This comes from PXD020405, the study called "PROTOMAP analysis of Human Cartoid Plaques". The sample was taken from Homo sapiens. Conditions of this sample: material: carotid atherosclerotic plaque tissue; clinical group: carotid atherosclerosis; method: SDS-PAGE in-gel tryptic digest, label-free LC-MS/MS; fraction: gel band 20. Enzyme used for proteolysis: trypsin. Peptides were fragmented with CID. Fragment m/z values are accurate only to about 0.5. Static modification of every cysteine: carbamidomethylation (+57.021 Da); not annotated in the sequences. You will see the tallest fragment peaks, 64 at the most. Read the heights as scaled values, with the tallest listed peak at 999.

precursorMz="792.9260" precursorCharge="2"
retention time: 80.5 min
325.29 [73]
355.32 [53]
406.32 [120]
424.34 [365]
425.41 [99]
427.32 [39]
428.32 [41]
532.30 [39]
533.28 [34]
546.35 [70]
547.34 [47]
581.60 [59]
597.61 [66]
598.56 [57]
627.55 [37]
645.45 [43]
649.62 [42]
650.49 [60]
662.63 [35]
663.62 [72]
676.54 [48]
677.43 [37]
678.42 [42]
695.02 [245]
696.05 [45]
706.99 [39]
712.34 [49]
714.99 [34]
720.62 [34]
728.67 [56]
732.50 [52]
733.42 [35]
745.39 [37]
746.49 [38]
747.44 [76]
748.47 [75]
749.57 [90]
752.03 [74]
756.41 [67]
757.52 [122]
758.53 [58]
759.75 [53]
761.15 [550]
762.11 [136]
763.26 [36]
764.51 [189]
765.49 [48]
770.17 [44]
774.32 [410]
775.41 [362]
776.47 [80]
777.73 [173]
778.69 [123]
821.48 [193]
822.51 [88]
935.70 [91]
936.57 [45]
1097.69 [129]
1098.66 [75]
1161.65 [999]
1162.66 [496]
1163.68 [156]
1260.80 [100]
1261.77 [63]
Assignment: PVKVPENPPSM(+15.99)VFK
Reliability: 98%
Modifications: oxidation on M11 | Monoisotopic mass: 1583.8382 Da | Explained intensity: 45% | Bonds covered: 5 of 13 | Source protein: Transgelin (TAGLN, Q01995) | Order taken from the database: P1-V2, P5-E6, P8-K14
Ions assigned:
325.29 [73] (b3+)
355.32 [53] (?)
406.32 [120] (b4-H2O+)
424.34 [365] (b4+)
425.41 [99] (b4+ M+1)
427.32 [39] (?)
428.32 [41] (?)
532.30 [39] (?)
533.28 [34] (?)
546.35 [70] (?)
547.34 [47] (?)
581.60 [59] (?)
597.61 [66] (?)
598.56 [57] (?)
627.55 [37] (?)
645.45 [43] (?)
649.62 [42] (?)
650.49 [60] (b6+)
662.63 [35] (?)
663.62 [72] (?)
676.54 [48] (?)
677.43 [37] (?)
678.42 [42] (?)
695.02 [245] (y12++)
696.05 [45] (?)
706.99 [39] (?)
712.34 [49] (?)
714.99 [34] (?)
720.62 [34] (?)
728.67 [56] (?)
732.50 [52] (?)
733.42 [35] (?)
745.39 [37] (?)
746.49 [38] (b7-H2O+)
747.44 [76] (b7-NH3+)
748.47 [75] (?)
749.57 [90] (?)
752.03 [74] (?)
756.41 [67] (?)
757.52 [122] (?)
758.53 [58] (?)
759.75 [53] (?)
761.15 [550] (?)
762.11 [136] (?)
763.26 [36] (?)
764.51 [189] (b7+)
765.49 [48] (b7+ M+1)
770.17 [44] (?)
774.32 [410] (?)
775.41 [362] (?)
776.47 [80] (?)
777.73 [173] (?)
778.69 [123] (?)
821.48 [193] (y7+)
822.51 [88] (y7+ M+1)
935.70 [91] (y8+)
936.57 [45] (y8+ M+1)
1097.69 [129] (?)
1098.66 [75] (?)
1161.65 [999] (y10+)
1162.66 [496] (y10+ M+1)
1163.68 [156] (?)
1260.80 [100] (y11+)
1261.77 [63] (y11+ M+1)